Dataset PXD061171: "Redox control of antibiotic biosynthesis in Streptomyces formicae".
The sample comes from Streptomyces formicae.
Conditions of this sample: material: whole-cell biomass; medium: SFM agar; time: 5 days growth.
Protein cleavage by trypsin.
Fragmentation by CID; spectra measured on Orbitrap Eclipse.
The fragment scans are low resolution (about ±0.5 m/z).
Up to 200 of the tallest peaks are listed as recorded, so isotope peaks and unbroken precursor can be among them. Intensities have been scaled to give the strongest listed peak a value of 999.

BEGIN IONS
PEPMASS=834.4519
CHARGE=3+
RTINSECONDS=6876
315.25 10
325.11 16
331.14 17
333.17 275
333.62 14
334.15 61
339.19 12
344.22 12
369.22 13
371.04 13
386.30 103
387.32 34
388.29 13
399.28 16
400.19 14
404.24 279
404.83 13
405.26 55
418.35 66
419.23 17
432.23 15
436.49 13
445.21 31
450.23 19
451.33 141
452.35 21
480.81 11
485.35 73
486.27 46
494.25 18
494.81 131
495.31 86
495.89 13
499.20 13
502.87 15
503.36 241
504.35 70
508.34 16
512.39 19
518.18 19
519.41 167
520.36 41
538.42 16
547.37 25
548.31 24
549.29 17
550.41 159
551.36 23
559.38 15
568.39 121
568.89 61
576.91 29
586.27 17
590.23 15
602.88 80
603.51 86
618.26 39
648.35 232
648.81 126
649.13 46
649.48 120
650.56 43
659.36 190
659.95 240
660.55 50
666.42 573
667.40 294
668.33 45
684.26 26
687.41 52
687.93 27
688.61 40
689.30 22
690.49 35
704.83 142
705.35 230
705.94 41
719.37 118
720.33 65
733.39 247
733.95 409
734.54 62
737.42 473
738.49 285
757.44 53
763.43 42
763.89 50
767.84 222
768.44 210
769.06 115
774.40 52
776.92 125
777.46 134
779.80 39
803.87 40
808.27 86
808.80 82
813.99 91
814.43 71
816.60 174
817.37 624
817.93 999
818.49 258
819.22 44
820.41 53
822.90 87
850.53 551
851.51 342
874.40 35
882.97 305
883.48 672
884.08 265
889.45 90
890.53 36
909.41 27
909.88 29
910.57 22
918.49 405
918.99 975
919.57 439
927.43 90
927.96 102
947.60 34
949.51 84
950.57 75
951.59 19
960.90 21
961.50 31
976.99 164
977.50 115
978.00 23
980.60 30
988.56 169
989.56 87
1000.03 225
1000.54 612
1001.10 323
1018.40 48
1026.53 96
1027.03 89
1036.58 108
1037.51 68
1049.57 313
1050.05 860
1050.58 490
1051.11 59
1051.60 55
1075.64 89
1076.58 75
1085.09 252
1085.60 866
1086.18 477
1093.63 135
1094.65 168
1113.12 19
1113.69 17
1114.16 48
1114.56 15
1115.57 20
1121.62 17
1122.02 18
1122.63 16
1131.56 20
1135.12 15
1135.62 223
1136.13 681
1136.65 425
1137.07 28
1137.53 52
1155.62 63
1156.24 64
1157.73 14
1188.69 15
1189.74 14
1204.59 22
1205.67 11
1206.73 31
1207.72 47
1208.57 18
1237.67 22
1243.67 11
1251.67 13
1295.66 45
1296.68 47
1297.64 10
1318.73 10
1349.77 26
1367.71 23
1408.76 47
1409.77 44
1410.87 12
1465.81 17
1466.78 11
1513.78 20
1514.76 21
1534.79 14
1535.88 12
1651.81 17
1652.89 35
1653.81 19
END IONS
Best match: (+304.21)-LTPASDVFC(+57.02)LGSVLAYVATGR (prob. 99%)
PTMs: a TMTpro tag on the N-terminus and carbamidomethylation on C9; Formula: C106[13C]7H182N26[15N]2O33S; Calculated mass: 2500.3320 Da; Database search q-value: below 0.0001; Residues whose order the peaks leave open: P3-A4, T19-R21
Matched peaks: 333.17 [y3]; 404.24 [y4]; 503.36 [y5]; 666.42 [y6]; 737.42 [y7]; 850.53 [y8]; 949.51 [y9]; 1036.58 [y10]; 1093.63 [y11]; 547.37 [y11^2]; 1206.73 [y12]; 418.35 [b1]; 519.41 [b2]; 687.41 [b4]; 774.40 [b5]; 889.45 [b6]; 988.56 [b7]; 1135.62 [b8]; 568.39 [b8^2]; 1295.66 [b9]; 1408.76 [b10]; 704.83 [b10^2]; 733.39 [b11^2]; 776.92 [b12^2]; 883.48 [b14^2]; 918.99 [b15^2]; 1000.03 [b16^2]; 1050.05 [b17^2]; 1085.09 [b18^2]; 386.30 [y4-H2O]; 485.35 [y5-H2O]; 719.37 [y7-H2O]; 1075.64 [y11-H2O]; 817.37 [b13-H2O^2]; 648.35 [y6-H2O or b9^2]; 419.23 [b1 M+1]; 504.35 [y5 M+1]; 520.36 [b2 M+1]; 667.40 [y6 M+1]; 720.33 [y7-H2O M+1]; 738.49 [y7 M+1]; 851.51 [y8 M+1]; 890.53 [b6 M+1]; 989.56 [b7 M+1]; 1037.51 [y10 M+1]; 1076.58 [y11-H2O M+1]; 1409.77 [b10 M+1]